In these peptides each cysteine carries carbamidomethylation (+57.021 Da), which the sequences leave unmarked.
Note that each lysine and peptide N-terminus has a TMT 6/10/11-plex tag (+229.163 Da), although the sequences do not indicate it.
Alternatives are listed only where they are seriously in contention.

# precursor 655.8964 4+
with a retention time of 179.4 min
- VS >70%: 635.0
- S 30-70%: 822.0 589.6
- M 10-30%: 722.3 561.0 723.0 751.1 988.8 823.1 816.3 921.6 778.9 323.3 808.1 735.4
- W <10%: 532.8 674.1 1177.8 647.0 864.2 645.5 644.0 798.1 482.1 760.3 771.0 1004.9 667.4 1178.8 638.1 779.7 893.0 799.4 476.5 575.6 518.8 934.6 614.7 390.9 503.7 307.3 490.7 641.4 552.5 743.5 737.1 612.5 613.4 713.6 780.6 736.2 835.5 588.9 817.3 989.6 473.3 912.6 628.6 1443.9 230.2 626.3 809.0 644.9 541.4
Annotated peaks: b9^2+ (589.6) | y10^2+ or y17^3+ (722.3) | y7^2+ (561.0) | b12^2+ (751.1) | b16^2+ (988.8) | b18^3+ (816.3) | y11^2+ or b17^3+ (778.9) | y3^2+ (323.3) | b13^2+ (808.1) | b8^2+ (532.8) | y9^2+ (674.1) | b9 (1177.8) | y13^2+ (864.2) | y3 (645.5) | b9 M+1 (1178.8) | b7-17 (934.6) | b3^2+ (307.3) | y4-17 (743.5) | y12^2+ (835.5) | y10 (1443.9)
Candidate peptides:
  INRPALGILPPENFVDKLR, 0.99
Modifications: only the fixed ones; Chemical formula: C115[13C]8H204N30[15N]2O30; Calculated mass: 2619.5630 Da; Matched intensity: 38%; Bonds covered: 10 of 18; Protein's organism: Rattus norvegicus; Observed mass: 2619.556 Da

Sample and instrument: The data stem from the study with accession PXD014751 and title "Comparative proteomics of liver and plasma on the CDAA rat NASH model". The sample was sourced from Rattus norvegicus. For digestion, trypsin was used. Run on Orbitrap Fusion Lumos, fragmented with CID. Expect fragment mass errors of up to 0.5 m/z.